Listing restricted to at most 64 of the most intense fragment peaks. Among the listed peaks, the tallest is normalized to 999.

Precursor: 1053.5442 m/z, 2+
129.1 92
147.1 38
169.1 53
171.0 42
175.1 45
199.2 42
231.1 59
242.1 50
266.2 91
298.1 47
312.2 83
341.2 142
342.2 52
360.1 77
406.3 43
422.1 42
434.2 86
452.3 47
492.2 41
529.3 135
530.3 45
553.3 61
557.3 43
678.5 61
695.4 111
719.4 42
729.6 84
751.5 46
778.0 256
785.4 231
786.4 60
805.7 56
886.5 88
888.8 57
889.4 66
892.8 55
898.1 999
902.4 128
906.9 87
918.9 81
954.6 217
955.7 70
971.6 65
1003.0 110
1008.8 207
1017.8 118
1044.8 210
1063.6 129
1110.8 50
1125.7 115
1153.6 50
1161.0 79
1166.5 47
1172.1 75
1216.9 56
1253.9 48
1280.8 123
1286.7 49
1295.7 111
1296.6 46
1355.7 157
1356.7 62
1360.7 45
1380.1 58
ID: TPLPSGPTPLQDGSASAPGTVR [fairly confident]
Molecular formula: C90H148N26O32 | Monoisotopic mass: 2105.0753 Da | Bond coverage: 8 of 21 | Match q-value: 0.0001 | From protein: Rho guanine nucleotide exchange factor 15 (Arhgef15, Q5FWH6) | Location: 129-150 | Neutral mass: 2105.074 Da | Order not fixed by the main ion series: P4-G6, P7-T8, P9-D12, G13-A17, P18-V21
Labelled peaks: y19(2+) at 898.1, y20(2+) at 954.6, precursor-H2O(2+) at 1044.8, y14 at 1355.7, y5 at 529.3, y10 at 902.4, y21(2+) at 1003.0, b3 at 312.2, y14 isotope at 1356.7, y14(2+) at 678.5, b6 at 553.3, b8 at 751.5, y1 at 175.1, y5 isotope at 530.3, b2 at 199.2, a2 at 171.0

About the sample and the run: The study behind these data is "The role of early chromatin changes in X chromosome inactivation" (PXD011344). Biological source: Mus musculus. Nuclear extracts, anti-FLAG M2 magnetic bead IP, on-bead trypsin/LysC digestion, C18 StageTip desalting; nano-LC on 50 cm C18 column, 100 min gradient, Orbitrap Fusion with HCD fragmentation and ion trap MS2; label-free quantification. Experimental condition: strain: TX1072 female embryonic stem cell line or derived clone; material: embryonic stem cell nuclear extract; extract: anti-FLAG immunoprecipitation, on-bead digest. Proteolysis was carried out with trypsin. Peptides were fragmented with HCD and the spectra were recorded on Orbitrap Fusion. Fragment tolerance: 0.5 m/z.